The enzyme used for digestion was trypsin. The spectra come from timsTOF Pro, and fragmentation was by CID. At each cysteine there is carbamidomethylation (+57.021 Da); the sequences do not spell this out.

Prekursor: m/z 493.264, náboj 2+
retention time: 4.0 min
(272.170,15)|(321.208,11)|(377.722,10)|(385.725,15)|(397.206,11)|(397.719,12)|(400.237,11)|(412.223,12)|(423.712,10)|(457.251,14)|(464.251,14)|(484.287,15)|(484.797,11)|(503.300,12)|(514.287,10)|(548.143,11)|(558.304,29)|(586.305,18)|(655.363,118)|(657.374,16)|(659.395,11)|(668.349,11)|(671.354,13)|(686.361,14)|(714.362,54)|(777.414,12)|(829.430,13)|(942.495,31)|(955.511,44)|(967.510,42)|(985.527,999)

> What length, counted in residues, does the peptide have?
9 residues.

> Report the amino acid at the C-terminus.
It is arginine (R).

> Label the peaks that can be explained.
m/z 272.170: y2+
m/z 397.206: b8-H2O++
m/z 397.719: y7-NH3++
m/z 400.237: y3+
m/z 558.304: y5+
m/z 586.305: b6+
m/z 655.363: y6+
m/z 714.362: b7+
m/z 985.527: precursor+

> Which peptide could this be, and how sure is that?
SSRPSAQPR 0.98